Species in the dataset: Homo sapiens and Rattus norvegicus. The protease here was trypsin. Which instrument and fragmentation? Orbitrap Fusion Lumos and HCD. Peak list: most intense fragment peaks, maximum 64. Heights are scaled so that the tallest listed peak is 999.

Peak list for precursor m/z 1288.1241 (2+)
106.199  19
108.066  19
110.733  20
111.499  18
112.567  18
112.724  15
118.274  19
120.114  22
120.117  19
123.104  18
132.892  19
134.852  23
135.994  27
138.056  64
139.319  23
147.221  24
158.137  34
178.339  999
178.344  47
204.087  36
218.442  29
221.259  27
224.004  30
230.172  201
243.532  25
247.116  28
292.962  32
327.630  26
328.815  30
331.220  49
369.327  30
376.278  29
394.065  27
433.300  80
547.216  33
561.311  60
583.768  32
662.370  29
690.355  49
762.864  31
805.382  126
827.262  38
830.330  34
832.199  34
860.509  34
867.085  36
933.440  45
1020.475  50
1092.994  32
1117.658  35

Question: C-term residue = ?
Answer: Lysine [K].

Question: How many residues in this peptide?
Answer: It has 19 residues.

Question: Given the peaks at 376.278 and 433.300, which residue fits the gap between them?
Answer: They sit 57.022 apart, and that matches glycine (G) (residue mass 57.021).

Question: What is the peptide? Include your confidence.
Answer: [TMT6plex]-TTEEDAGSYSC[Carbamidomethyl]WVENAIGK[TMT6plex]
Confidence in the match: very high, 99%

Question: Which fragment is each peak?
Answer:
mz,ion
230.172,tag ion
331.220,b1+
376.278,y1+
433.300,y2+
561.311,b3+
690.355,b4+
805.382,b5+
860.509,y6+
933.440,b7+
1020.475,b8+

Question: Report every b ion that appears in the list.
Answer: b1, b3, b4, b5, b7 and b8.